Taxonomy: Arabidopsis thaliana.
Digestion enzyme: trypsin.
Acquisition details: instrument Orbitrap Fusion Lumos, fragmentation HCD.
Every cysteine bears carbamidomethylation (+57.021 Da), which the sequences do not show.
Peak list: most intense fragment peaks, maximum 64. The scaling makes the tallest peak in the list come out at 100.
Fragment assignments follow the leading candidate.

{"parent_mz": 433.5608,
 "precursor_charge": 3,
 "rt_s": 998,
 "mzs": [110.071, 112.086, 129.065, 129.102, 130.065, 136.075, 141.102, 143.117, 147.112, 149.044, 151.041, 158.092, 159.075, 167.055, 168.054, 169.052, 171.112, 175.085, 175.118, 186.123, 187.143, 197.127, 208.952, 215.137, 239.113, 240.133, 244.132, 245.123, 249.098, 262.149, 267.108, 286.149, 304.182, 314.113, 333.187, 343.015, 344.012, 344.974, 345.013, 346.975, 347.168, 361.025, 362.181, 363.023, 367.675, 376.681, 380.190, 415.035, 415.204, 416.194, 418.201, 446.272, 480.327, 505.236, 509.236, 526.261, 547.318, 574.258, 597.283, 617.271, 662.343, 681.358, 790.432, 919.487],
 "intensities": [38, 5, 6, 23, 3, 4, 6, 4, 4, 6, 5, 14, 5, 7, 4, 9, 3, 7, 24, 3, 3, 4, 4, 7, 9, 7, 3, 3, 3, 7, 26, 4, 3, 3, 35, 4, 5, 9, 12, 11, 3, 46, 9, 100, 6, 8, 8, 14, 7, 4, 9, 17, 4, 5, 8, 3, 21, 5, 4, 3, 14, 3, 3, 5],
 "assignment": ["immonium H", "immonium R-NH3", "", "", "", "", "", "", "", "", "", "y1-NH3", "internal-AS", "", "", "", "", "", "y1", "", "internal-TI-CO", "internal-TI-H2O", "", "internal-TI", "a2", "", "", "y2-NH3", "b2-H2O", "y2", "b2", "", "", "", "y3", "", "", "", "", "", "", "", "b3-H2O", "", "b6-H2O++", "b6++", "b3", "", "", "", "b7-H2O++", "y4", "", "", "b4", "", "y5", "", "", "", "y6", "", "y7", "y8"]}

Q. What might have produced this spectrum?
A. HEIEKDTIASR - 99%

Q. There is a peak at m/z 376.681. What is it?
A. The signal at m/z 376.681 is annotated b6++: the first 6 residues (HEIEKD), charge 2+.

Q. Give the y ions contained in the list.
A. y1, y2, y3, y4, y5, y6, y7 and y8.

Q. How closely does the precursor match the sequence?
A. The error is -1.6 ppm, given a calculated m/z of 433.5615.

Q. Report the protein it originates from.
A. Uncharacterized protein (At3g03560, F4J152), residues 13 to 23 (not unique: other genes encoding it, 2).